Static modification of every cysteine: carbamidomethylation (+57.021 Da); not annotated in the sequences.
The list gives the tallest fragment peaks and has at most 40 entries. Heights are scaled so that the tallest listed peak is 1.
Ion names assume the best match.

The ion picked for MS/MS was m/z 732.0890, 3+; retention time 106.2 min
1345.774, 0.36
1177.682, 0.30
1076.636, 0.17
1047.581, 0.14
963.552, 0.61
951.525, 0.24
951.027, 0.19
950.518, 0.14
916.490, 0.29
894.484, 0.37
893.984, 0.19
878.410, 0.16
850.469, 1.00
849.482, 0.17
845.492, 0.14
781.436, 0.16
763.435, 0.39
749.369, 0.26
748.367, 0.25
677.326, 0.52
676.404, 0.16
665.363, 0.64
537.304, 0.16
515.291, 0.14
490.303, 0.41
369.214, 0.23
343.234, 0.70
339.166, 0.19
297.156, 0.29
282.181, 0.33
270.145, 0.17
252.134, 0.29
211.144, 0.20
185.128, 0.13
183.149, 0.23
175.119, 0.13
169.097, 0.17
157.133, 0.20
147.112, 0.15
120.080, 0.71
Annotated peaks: 147.112: y1 +K, 343.234: y3 +PV, 490.303: y4 +F, 676.404: y6 +SV, 763.435: y7 +S, 850.469: y8 +S, 963.552: y9 +L, 1076.636: y10 +L, 1177.682: y11 +T, 1345.774: y13 +PA, 185.128: b2 +AL, 282.181: b3 +P, 849.482: b9, 157.133: a2, 169.097: PA internal, 183.149: LP-CO internal, 211.144: LP internal, 252.134: PAT-H2O internal, 270.145: PAT internal, 297.156: PAQ internal, 369.214: PLAS internal, 537.304: PLASPA internal, 120.080: Imm-F
Proposed sequence: ALPLASPAQPATLLSSSVFPVK
Match confidence: very high, 99%
Modifications: none
Molecular formula: C102H168N24O29
Precursor mass error: +1.9 ppm
Intensity explained: 64%
Backbone bonds with an ion: 12 of 21
Source protein: Uncharacterized protein (TGME49_216210, S8ETA5)
Residues: 836-857
Species: Toxoplasma gondii
Observed mass: 2193.245 Da
Stretches of unproven order: A1-L2, L4-Q9, P10-A11, S17-V18, P20-V21

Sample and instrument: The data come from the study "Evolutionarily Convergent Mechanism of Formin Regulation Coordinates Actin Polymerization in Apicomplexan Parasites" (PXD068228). Biological source: Toxoplasma gondii ME49. Recorded for this sample: strain: ME49; extract: in-gel tryptic digest. Peptides were produced with trypsin as the protease. Measurements were performed with Orbitrap Eclipse as the instrument.